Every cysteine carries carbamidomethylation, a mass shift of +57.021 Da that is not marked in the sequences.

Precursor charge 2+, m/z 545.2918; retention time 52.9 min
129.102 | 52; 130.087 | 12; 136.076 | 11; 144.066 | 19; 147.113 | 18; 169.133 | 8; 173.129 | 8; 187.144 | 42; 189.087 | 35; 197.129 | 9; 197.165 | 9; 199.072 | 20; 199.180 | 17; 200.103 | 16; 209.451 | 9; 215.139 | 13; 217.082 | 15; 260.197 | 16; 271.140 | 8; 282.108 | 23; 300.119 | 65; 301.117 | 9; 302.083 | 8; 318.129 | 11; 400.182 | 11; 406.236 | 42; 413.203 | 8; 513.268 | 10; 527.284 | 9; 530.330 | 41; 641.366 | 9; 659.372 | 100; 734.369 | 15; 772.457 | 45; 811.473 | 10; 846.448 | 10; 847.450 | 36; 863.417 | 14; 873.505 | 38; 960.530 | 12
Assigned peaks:
147.113 → y1 +K
260.197 → y2 +I
530.330 → y5 +GNV
659.372 → y6 +E
772.457 → y7 +I
873.505 → y8 +T
217.082 → b2 +DT
318.129 → b3 +T
129.102 → y1-H2O
130.087 → y1-NH3
641.366 → y6-H2O
199.072 → b2-H2O
300.119 → b3-H2O
413.203 → b4-H2O
189.087 → a2
187.144 → int(TI-CO)
197.129 → int(TI-H2O)
215.139 → int(TI)
271.140 → int(GNV)
301.117 → int(EGN)
400.182 → int(EGNV)
First choice: DTTIEGNVIK
Est. probability: 0.99
Modifications: none | Molecular formula: C46H80N12O18 | Calculated monoisotopic mass: 1088.5714 Da | Error: -2.1 ppm | Explained intensity: 67% | Protein: DhaL domain-containing protein (BSQ49_07610, A0A3S6QSD2) | Position in protein: 470-479 | Organism: Liquorilactobacillus hordei | Order not fixed by the main ion series: D1-T2, G6-V8

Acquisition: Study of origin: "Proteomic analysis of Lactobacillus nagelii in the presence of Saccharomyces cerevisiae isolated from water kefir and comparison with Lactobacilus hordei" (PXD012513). Experimental condition: organism: Liquorilactobacillus hordei; strain: TMW 1.1822; material: whole culture cells; treatment: none (single culture); time: 10 hour; medium: water kefir medium. Enzymatic digestion was performed using trypsin. MS2 spectra: HCD, acquired on Q Exactive HF.